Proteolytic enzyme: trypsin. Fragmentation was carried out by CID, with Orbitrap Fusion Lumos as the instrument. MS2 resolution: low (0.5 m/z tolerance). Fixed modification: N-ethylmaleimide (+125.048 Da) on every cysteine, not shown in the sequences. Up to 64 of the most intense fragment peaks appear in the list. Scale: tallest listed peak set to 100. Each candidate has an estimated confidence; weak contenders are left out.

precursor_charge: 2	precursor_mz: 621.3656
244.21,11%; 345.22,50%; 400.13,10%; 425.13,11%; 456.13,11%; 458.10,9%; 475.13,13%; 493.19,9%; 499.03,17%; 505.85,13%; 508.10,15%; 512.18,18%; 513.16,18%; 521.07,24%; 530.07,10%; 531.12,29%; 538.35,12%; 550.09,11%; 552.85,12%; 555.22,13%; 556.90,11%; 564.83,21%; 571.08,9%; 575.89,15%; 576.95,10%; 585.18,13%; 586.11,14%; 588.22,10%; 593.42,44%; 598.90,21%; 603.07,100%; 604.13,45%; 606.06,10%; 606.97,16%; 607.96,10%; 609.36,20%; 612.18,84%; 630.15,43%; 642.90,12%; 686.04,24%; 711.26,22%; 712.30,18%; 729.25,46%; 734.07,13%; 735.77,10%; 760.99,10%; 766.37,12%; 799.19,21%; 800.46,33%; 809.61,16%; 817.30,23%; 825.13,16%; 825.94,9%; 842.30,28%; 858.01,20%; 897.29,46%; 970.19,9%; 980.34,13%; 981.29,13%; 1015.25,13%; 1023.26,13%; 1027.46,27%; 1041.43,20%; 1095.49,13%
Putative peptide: ISAQLVVWTPK (prob. 99%)
PTMs: none
Precursor error: -1.1 ppm
Bond coverage: 8 of 10
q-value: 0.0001
Neutral mass: 1240.717 Da
Fragment assignments:
y3	345.22
y6	729.25
b8	897.29
y5	630.15
y4	531.12
y7	842.30
b7	711.26
y10²⁺	564.83
y9	1041.43
b5	513.16
b9-H2O	980.34
b10	1095.49
b4	400.13